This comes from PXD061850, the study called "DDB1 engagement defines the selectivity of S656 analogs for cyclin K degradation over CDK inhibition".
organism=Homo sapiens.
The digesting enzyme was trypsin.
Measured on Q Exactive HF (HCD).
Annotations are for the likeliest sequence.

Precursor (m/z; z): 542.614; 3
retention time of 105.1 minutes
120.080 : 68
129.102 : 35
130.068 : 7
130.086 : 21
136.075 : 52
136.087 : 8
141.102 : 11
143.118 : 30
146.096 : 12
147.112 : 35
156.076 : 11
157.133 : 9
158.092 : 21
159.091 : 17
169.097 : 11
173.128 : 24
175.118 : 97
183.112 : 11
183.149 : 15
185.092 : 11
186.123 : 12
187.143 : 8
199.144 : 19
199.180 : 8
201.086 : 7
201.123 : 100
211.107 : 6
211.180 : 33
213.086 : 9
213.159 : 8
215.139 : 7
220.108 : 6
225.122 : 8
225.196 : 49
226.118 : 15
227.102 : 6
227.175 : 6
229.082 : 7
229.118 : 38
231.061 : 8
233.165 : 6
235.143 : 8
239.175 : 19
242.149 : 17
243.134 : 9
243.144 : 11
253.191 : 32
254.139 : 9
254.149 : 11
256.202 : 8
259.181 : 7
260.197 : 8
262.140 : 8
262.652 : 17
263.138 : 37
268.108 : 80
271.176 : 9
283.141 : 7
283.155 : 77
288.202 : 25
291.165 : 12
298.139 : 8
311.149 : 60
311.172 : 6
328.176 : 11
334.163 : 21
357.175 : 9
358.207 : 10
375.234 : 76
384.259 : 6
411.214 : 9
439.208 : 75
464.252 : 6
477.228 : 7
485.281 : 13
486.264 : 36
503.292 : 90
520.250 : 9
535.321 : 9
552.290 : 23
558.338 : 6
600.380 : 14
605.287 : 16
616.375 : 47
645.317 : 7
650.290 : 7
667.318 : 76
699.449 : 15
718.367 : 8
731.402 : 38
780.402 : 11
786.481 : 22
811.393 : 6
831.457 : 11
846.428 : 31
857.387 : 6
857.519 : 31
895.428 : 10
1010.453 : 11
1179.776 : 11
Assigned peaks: 175.118 [y(1) +R]; 288.202 [y(2) +I]; 375.234 [y(3) +S]; 503.292 [y(4) +Q]; 616.375 [y(5) +L]; 731.402 [y(6) +D]; 846.428 [y(7) +D]; 311.149 [b(2) +(+26)-FH]; 156.076 [b(2)++]; 439.208 [b(3) +Q]; 220.108 [b(3)++]; 552.290 [b(4) +L]; 667.318 [b(5) +D]; 334.163 [b(5)++]; 780.402 [b(6) +I]; 895.428 [b(7) +D]; 1010.453 [b(8) +D]; 158.092 [y(1)-NH3]; 271.176 [y(2)-NH3]; 358.207 [y(3)-NH3]; 485.281 [y(4)-H2O]; 486.264 [y(4)-NH3]; 243.144 [y(4)-H2O++]; 718.367 [y(12)-NH3++]; 650.290 [b(5)-NH3]; 146.096 [a(1)]; 283.155 [a(2)]; 411.214 [a(3)]; 173.128 [internal SI-CO]; 183.112 [internal SI-H2O]; 201.123 [internal SI]; 229.118 [internal LD]; 231.061 [internal DD]; 242.149 [internal QL]; 357.175 [internal QLD]; 120.080 [imm(F)]
Plausible peptides:
- (+26)-FHQLDIDDLQSIR (prob. 85%)
Modified residues: an acetaldehyde adduct on the N-terminus
Residues the ladder does not order: F1-H2